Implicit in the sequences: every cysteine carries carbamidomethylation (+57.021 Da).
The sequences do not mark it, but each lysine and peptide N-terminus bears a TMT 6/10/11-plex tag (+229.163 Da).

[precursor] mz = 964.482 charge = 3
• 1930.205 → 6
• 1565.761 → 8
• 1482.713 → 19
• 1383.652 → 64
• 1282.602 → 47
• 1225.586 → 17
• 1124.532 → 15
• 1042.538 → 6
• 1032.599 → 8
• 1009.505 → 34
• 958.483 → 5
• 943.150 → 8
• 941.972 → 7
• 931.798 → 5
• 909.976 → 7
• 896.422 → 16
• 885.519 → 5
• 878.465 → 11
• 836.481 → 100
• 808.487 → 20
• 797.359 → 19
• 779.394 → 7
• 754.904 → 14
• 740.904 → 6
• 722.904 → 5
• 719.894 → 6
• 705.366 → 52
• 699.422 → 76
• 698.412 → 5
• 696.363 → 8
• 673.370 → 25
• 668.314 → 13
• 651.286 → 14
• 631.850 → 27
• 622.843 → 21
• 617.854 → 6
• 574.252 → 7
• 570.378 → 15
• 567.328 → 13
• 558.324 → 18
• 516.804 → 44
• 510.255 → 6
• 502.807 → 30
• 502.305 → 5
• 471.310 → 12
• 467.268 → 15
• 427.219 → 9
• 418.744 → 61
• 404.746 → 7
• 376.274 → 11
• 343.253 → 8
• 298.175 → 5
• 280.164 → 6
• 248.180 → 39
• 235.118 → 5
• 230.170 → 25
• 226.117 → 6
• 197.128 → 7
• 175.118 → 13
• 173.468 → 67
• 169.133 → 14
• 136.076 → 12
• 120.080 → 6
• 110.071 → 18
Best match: LQVEHPVTEM[+15.9949]VTGTDLVEW[+31.9898]QFR
Estimated confidence: 85%
Also possible: other [15%]
PTMs: oxidation on M10 and dioxidation on W19 | Molecular formula: C125[13C]4H200N31[15N]O41S | Theoretical neutral mass: 2890.4374 Da | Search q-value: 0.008 | Protein match: Acetyl-CoA hydrolase (CTHT_0015140, G0S1X1) | Neutral mass: 2890.424 Da
Fragment matches:
immonium H	110.071
immonium F	120.080
internal PV-CO	169.133
y1	175.118
internal PV	197.128
intact tag	230.170
internal HP	235.118
internal PVT-H2O	280.164
internal PVT	298.175
b1	343.253
b5++	418.744
internal PVTE	427.219
b6++	467.268
b2	471.310
b7++	516.804
b8-H2O++	558.324
b8++	567.328
b3	570.378
internal PVTEM[+15.9949]	574.252
b9-H2O++	622.843
b9++	631.850
y4-NH3	651.286
y4	668.314
b10-H2O++	696.363
b4	699.422
b10++	705.366
b11++	754.904
y5	797.359
a5	808.487
b5	836.481
y6	896.422
b15++	941.972
prec-CH4SO+++	943.150
prec-H2O+++	958.483
y7	1009.505
b7	1032.599
y8	1124.532
y9	1225.586
y10	1282.602
y11	1383.652
y12	1482.713
y13-CH4SO	1565.761

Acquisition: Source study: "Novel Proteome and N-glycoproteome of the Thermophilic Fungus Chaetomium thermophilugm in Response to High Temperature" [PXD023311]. The sample was sourced from Thermochaetoides thermophila. Recorded for this sample: strain: CGMCC 3.17990; material: mycelium; medium: CCM medium; time: 3 days growth; temperature: 30, 50 and 55 °C mixed in one TMT set; fraction: 2. Proteins were proteolysed with trypsin. Acquisition details: instrument Q Exactive Plus, fragmentation HCD.